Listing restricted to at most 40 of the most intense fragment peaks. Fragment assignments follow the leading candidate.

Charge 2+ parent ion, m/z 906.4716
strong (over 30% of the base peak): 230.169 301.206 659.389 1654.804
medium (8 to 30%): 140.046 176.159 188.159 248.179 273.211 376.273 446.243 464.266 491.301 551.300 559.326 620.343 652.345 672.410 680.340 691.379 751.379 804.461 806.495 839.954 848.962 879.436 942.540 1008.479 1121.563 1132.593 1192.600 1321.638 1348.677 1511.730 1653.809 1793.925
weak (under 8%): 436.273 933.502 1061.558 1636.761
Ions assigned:
y2 +K(+229.16)D: 491.301
y3 +E: 620.343
y4 +A: 691.379
y5 +I: 804.461
y6 +E: 933.502
y7 +Q: 1061.558
y8 +A: 1132.593
y10 +SE: 1348.677
y11 +Y: 1511.730
b1 +(+229.16)-A: 301.206
b2 +Y: 464.266
b3 +S: 551.300
b4 +E: 680.340
b5 +A: 751.379
b6 +Q: 879.436
b7 +E: 1008.479
b8 +I: 1121.563
b9 +A: 1192.600
b10 +E: 1321.638
b11²⁺ +K(+229.16): 839.954
a1: 273.211
a2: 436.273
a4: 652.345
tag ion: 230.169
Call: (+229.16)-AYSEAQEIAEK(+229.16)D
Conf.: 99%
Intensity explained: 60%; Bonds covered: 11 of 11; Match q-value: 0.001; From protein: 14-3-3 domain-containing protein (NEMVEDRAFT_v1g184113, A7S0E0); Taxon: Nematostella vectensis; Order not fixed by the main ion series: none

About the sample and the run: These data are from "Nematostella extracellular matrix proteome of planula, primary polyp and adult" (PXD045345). The sample under study is from Nematostella vectensis. Experimental condition: material: decellularized mesoglea (extracellular matrix). The peptides come from proteins digested with trypsin. Acquired on Q Exactive.